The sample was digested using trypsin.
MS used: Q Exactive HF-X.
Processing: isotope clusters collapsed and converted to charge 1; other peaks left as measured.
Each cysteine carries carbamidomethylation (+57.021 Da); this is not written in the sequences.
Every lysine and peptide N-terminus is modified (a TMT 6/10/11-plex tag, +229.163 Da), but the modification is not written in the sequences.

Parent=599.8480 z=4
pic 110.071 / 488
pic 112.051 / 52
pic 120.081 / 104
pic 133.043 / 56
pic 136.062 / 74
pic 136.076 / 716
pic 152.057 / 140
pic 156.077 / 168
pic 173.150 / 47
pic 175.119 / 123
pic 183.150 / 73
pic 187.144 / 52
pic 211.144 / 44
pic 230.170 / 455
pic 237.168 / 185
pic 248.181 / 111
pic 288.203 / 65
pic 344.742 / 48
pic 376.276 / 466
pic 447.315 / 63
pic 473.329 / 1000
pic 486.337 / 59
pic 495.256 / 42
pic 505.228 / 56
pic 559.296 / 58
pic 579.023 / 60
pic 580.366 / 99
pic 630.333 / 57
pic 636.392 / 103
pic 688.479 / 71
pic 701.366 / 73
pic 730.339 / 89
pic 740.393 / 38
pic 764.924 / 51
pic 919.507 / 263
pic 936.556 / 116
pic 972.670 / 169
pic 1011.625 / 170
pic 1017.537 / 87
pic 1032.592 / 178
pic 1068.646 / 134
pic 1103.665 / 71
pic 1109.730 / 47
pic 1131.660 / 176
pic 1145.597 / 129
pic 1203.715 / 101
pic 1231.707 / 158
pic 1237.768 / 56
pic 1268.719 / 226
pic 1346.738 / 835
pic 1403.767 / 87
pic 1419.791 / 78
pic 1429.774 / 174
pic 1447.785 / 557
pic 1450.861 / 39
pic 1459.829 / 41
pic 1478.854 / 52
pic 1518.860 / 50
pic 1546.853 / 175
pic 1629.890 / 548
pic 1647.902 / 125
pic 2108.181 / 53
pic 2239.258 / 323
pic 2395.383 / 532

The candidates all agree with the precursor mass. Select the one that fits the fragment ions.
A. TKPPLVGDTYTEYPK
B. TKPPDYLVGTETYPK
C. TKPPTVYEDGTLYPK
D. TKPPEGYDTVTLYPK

Best fit: D

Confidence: 99%
Assigned peaks:
376.28 → y1
473.33 → y2
237.17 → y2 2+
636.39 → y3
688.48 → b2
344.74 → b2 2+
1011.63 → b5
1068.65 → b6
1231.71 → b7
1346.74 → b8
1447.79 → b9
1546.85 → b10
1647.90 → b11
1429.77 → b9-H2O
764.92 → b10-H2O 2+
1629.89 → b11-H2O
1203.72 → a7
1419.79 → a9
1518.86 → a10
136.08 → Y immonium
230.17 → intact tag